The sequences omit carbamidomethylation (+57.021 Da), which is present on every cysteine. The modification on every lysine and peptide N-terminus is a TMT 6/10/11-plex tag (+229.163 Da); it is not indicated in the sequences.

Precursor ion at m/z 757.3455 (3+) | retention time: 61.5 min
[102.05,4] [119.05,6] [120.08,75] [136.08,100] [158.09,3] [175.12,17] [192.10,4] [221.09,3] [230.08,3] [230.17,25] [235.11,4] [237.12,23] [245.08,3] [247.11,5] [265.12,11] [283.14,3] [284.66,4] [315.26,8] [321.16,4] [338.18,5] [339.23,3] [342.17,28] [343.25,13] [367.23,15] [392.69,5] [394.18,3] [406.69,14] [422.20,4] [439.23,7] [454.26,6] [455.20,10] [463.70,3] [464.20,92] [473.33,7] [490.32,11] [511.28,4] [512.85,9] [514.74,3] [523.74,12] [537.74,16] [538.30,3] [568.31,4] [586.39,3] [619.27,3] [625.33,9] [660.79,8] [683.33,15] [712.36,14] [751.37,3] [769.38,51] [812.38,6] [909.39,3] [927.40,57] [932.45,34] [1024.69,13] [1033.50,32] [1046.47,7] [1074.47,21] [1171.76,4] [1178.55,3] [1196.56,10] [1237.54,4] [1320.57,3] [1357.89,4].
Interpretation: HSGGDEDFYTYGSSVTYR - 99%
Elemental formula: C97[13C]4H141N24[15N]O35 | Explained intensity: 87% | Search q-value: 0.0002 | Protein: Complement component 4 binding protein alpha (LOC100855476, A0A8C0YYV5) | Residues: 192-209 | Organism: Canis lupus | Neutral mass: 2269.015 Da | Residues the ladder does not order: none
Ion assignments: 102.05 -> imm E, 120.08 -> imm F, 136.08 -> imm Y, 158.09 -> y1-NH3, 175.12 -> y1, 221.09 -> internal YG, 230.17 -> tag ion, 237.12 -> internal YT-CO, 245.08 -> internal DE, 247.11 -> internal YT-H2O, 265.12 -> internal YT, 284.66 -> b4(2+), 321.16 -> y2-NH3, 338.18 -> y2, 339.23 -> a1, 342.17 -> b5(2+), 367.23 -> b1, 406.69 -> b6(2+), 422.20 -> y3-NH3, 439.23 -> y3, 454.26 -> b2, 455.20 -> b7-H2O(2+), 464.20 -> b7(2+), 511.28 -> b3, 537.74 -> b8(2+), 538.30 -> y4, 568.31 -> b4, 619.27 -> b9(2+), 625.33 -> y5, 660.79 -> b10-H2O(2+), 683.33 -> b5, 712.36 -> y6, 751.37 -> y7-H2O, 769.38 -> y7, 812.38 -> b6, 909.39 -> b7-H2O, 927.40 -> b7, 932.45 -> y8, 1033.50 -> y9, 1046.47 -> a8, 1074.47 -> b8, 1178.55 -> y10-H2O, 1196.56 -> y10, 1237.54 -> b9, 1320.57 -> b10-H2O

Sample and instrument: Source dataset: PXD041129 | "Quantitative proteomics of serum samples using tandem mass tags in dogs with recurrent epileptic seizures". Biological source: Canis lupus. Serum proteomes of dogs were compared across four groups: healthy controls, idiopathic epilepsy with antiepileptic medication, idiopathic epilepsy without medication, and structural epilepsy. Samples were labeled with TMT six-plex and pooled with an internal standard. Sample details: material: serum. Enzyme: trypsin. Source instrument: Q Exactive.